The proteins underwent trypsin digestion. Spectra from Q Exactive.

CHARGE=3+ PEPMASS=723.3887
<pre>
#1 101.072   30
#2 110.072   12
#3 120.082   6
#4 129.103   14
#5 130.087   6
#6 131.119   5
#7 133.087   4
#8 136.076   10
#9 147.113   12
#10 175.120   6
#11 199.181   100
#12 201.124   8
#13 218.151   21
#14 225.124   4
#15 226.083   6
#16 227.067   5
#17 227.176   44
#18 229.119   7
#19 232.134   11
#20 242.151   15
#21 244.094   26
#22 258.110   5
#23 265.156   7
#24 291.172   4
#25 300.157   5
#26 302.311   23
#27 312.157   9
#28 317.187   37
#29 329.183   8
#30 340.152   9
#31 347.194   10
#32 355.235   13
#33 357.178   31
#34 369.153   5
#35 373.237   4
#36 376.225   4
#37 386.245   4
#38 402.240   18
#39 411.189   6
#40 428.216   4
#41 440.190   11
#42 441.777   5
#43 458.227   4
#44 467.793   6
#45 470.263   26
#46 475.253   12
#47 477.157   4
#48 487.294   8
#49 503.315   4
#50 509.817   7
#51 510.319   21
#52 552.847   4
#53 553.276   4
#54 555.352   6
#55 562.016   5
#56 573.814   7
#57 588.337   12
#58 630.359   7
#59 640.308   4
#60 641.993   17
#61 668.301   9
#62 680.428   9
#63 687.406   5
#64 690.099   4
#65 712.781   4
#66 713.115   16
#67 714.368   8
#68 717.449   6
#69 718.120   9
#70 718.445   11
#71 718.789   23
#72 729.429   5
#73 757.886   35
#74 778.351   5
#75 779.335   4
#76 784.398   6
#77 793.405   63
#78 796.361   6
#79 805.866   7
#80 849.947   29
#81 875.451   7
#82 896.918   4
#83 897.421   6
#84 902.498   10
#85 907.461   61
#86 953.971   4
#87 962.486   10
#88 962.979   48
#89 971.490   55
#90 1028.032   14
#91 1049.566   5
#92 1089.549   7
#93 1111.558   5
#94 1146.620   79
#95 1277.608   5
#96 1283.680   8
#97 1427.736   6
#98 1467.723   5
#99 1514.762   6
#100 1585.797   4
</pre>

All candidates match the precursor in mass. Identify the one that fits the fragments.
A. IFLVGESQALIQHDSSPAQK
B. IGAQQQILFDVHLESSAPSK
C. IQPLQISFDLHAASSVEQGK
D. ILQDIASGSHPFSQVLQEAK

D, sequence ILQDIASGSHPFSQVLQEAK.

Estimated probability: 99%
Annotation: a2+ = 199.181; y10+ = 1146.620; y15++ = 793.405; y17++ = 907.461; y18++ = 971.490; y18-NH3++ = 962.979; b2+ = 227.176; y14++ = 757.886; LQD internal = 357.178; Q immonium = 101.072; y16++ = 849.947; b4+ = 470.263; QD internal = 244.094; y2+ = 218.151; LQ internal = 242.151; y1-H2O+ = 129.103; y19++ = 1028.032; b3+ = 355.235; y5+ = 588.337; H immonium = 110.072; y1+ = 147.113; y4+ = 475.253; y8+ = 902.498; y3+ = 347.194; y18-H2O++ = 962.486; y13++ = 714.368; y2-NH3+ = 201.124; y11+ = 1283.680; y3-H2O+ = 329.183; y10++ = 573.814; DI internal = 229.119; y15-H2O++ = 784.398; y14+ = 1514.762; y1-NH3+ = 130.087; F immonium = 120.082; y13+ = 1427.736; SGSH internal = 369.153; y9+ = 1049.566; DIA internal = 300.157; QE internal = 258.110; y6+ = 687.406; y15+ = 1585.797; y4-NH3+ = 458.227; QDIA internal = 428.216